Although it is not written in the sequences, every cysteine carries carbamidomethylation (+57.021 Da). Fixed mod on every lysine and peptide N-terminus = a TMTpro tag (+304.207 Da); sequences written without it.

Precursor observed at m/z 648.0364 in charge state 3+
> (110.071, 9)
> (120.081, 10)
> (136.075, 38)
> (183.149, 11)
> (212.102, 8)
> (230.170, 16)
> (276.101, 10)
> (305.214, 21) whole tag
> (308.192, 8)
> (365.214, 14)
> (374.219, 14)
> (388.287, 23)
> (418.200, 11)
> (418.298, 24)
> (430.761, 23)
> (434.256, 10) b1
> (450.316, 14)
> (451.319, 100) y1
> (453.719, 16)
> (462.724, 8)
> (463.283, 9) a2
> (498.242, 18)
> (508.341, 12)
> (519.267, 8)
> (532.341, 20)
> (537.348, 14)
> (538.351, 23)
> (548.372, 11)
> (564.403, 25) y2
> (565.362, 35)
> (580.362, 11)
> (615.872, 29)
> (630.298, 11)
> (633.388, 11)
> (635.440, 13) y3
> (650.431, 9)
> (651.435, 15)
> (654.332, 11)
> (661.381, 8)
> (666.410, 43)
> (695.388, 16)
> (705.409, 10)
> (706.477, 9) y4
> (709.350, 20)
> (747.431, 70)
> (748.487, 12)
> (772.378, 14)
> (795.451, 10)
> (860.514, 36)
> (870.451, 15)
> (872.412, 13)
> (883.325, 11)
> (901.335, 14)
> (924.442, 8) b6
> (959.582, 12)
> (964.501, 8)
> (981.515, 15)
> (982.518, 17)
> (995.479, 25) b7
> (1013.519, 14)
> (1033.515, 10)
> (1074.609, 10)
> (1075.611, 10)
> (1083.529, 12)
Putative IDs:
- Q[+0.9840]GNM[+15.9949]TAALQAALK: probable
- QGN[+0.9840]M[+15.9949]TAALQAALK: outside chance
Same sequence; the site is what is uncertain.
Theoretical neutral mass: 1941.0850 Da
Error: +1.2 ppm
Intensity explained: 20%
Bond coverage: 7 of 12
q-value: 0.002
From protein: Actin-related protein 2/3 complex subunit 5 (ARPC5, O15511)
Protein positions: 48-60
Protein's organism: Homo sapiens
Order not shown by the fragments: G2-A6, L8-Q9

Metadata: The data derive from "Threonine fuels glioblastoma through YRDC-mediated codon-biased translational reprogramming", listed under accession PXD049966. Sample: Homo sapiens. Sample details: strain: GSC456; material: glioblastoma stem cells; health: glioblastoma; fraction: 04. Digestion was done with trypsin. Acquired on Orbitrap Fusion Lumos with HCD.